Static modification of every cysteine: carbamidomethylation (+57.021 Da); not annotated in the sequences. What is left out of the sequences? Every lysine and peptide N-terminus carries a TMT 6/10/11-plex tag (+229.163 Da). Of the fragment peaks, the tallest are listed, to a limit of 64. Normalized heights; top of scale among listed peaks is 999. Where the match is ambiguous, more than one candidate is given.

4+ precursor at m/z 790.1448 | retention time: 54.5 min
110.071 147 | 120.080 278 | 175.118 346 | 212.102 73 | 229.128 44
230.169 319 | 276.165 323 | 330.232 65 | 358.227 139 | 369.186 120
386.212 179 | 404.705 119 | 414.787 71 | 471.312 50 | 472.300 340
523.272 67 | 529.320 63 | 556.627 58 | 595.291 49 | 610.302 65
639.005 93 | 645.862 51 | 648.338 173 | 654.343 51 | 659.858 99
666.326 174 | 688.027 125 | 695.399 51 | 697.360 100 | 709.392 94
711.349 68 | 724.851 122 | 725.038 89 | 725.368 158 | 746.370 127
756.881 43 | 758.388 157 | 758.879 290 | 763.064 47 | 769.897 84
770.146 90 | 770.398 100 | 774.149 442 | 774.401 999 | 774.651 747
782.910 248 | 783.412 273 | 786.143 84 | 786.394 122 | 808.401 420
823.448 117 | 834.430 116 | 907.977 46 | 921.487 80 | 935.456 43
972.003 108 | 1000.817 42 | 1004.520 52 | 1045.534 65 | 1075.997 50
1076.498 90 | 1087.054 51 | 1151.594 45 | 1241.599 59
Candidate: QLKDNTCVVEFQFM[Oxidation]LPTSHPNR + a sodium ion in place of a proton (+21.982 Da) (site open)
Posterior probability: 90%
Taxon: Mus musculus
Matched peaks:
110.071 147 H immonium | 120.080 278 F immonium | 175.118 346 y1 | 212.102 73 n/a | 229.128 44 n/a
230.169 319 tag ion | 276.165 323 n/a | 330.232 65 a1 | 358.227 139 b1 | 369.186 120 y3-NH3
386.212 179 y3 | 404.705 119 y7++ | 414.787 71 b3++ | 471.312 50 b2 | 472.300 340 b4++
523.272 67 y4 | 529.320 63 b5++ | 556.627 58 n/a | 595.291 49 n/a | 610.302 65 y5
639.005 93 n/a | 645.862 51 n/a | 648.338 173 n/a | 654.343 51 n/a | 659.858 99 b7++
666.326 174 n/a | 688.027 125 n/a | 695.399 51 n/a | 697.360 100 n/a | 709.392 94 b8++
711.349 68 y6 | 724.851 122 n/a | 725.038 89 n/a | 725.368 158 n/a | 746.370 127 n/a
756.881 43 n/a | 758.388 157 n/a | 758.879 290 n/a | 763.064 47 n/a | 769.897 84 n/a
770.146 90 n/a | 770.398 100 n/a | 774.149 442 p-CH4SO++++ | 774.401 999 p-CH4SO++++ iso1 | 774.651 747 p-CH4SO++++ iso2
782.910 248 n/a | 783.412 273 n/a | 786.143 84 n/a | 786.394 122 n/a | 808.401 420 y7
823.448 117 n/a | 834.430 116 n/a | 907.977 46 b11++ | 921.487 80 y8 | 935.456 43 n/a
972.003 108 b12++ | 1000.817 42 n/a | 1004.520 52 y9-CH4SO | 1045.534 65 b13++ | 1075.997 50 n/a
1076.498 90 n/a | 1087.054 51 n/a | 1151.594 45 y10-CH4SO | 1241.599 59 n/a

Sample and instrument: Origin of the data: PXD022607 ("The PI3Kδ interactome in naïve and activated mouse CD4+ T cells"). In terms of species, the sample is from Mus musculus. Sample conditions: material: CD4+ T cell blasts; extract: streptavidin affinity purification; mixed: p110δ-AviTag vs control pull-down, unstimulated vs TCR-stimulated. Proteins were subjected to digestion with trypsin. Instrument and fragmentation method: Q Exactive Plus, HCD.